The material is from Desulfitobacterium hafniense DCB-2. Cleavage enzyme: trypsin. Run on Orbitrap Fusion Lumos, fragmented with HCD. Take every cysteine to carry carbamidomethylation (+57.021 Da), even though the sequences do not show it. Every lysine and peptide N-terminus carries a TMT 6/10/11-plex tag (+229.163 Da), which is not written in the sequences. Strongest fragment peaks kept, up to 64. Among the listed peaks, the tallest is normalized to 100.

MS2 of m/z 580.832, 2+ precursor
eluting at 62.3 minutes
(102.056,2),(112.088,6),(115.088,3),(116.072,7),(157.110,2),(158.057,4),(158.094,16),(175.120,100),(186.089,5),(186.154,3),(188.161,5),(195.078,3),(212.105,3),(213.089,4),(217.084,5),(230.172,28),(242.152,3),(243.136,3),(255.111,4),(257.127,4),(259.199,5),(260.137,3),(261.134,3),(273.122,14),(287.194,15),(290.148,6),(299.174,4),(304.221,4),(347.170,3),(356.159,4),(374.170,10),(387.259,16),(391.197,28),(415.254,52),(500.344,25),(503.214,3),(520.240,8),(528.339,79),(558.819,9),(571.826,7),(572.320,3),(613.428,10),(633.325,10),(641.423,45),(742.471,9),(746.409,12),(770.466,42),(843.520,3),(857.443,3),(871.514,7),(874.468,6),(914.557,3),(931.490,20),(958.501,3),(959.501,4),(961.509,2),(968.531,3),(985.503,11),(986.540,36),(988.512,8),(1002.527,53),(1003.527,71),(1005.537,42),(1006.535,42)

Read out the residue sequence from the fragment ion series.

In neutral form, the 2+ precursor at m/z 580.832 has a mass of 1159.649 Da.

y series, C-terminal residue first, counted from water plus a proton (19.018):
y1 175.120: +156.102 = R
y2 290.148: +115.028 = D
y3 391.197: +101.049 = T
y4 520.240: +129.043 = E
y5 633.325: +113.085 = L/I
y6 746.409: +113.084 = L/I
y7 874.468: +128.059 = Q
MH+ - last y ion: 286.19 = G with the terminal +229.16

b ladder as read from the N-terminus, with a proton (1.007) as the base:
b1 287.194: +286.187 = G with the terminal +229.16
b2 415.254: +128.060 = Q
b3 528.339: +113.085 = L/I
b4 641.423: +113.084 = L/I
b5 770.466: +129.043 = E
b6 871.514: +101.048 = T
b7 986.540: +115.026 = D
The whole peptide (MH+ - H2O) lies 156.11 above the last b ion, matching R

The peptide comes out as GQLIETDR, calculated mass 1159.640 Da. Note that the steps do not separate L from I.

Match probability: 0.99
Fragment ions:
imm E: 102.06
imm R-NH3: 112.09
y1-H2O: 157.11
y1-NH3: 158.09
y1: 175.12
int. TD: 217.08
tag ion: 230.17
int. QL: 242.15
int. IE: 243.14
a1: 259.20
y2-NH3: 273.12
b1: 287.19
y2: 290.15
y3-NH3: 374.17
a2: 387.26
y3: 391.20
b2: 415.25
a3: 500.34
y4-NH3: 503.21
y4: 520.24
b3: 528.34
p-H2O^2: 571.83
p-NH3^2: 572.32
a4: 613.43
y5: 633.33
b4: 641.42
a5: 742.47
y6: 746.41
b5: 770.47
a6: 843.52
y7-NH3: 857.44
b6: 871.51
y7: 874.47
b7-H2O: 968.53
b7: 986.54